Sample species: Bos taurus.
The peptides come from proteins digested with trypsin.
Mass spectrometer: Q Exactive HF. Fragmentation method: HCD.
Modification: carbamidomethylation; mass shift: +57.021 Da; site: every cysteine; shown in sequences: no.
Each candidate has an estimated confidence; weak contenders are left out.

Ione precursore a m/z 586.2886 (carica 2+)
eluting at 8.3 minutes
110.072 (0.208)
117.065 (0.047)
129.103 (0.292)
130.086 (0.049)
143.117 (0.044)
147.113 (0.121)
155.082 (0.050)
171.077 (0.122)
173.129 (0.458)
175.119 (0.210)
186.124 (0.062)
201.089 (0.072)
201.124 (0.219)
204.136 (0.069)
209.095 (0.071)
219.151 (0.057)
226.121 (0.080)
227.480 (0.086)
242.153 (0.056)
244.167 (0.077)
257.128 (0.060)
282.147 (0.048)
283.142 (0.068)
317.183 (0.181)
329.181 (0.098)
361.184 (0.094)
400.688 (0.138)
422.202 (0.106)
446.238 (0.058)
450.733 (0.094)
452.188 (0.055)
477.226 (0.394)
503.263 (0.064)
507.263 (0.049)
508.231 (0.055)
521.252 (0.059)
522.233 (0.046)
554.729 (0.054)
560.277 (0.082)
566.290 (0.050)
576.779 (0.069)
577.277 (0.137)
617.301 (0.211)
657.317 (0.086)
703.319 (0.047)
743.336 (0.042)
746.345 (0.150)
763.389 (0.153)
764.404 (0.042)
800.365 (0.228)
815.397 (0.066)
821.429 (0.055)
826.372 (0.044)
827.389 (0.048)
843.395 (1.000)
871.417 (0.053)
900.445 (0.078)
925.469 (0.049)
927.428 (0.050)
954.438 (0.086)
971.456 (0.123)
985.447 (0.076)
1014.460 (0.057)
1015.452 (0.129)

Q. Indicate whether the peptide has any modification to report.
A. No, there is none to report.

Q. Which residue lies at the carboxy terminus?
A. The residue is arginine (R).

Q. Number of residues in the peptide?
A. It contains 12 residues.

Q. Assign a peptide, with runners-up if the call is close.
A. TVQPEGGGPSSR
Reliability: 0.99

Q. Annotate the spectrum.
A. internal GP = 155.082, a2 = 173.129, y1 = 175.119, b2 = 201.124, internal QP = 226.121, b3 = 329.181, y9²⁺ = 422.202, y4 = 446.238, y10-H2O²⁺ = 477.226, y5 = 503.263, y6 = 560.277, y7 = 617.301, y8 = 746.345, y9-NH3 = 826.372, y9 = 843.395, y10-NH3 = 954.438, y10 = 971.456

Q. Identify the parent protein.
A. Tenascin XB (TNXB, A0AAA9RSG2), residues 46 to 57 (other genes whose proteins hold it: 1).

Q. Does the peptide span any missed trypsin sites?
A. Missed sites: 0.

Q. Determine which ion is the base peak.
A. The ion y9 accounts for m/z 843.395: the last 9 residues (PEGGGPSSR), charge 1+.

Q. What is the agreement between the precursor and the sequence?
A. Calculation gives m/z 586.2887, hence an error of -0.2 ppm.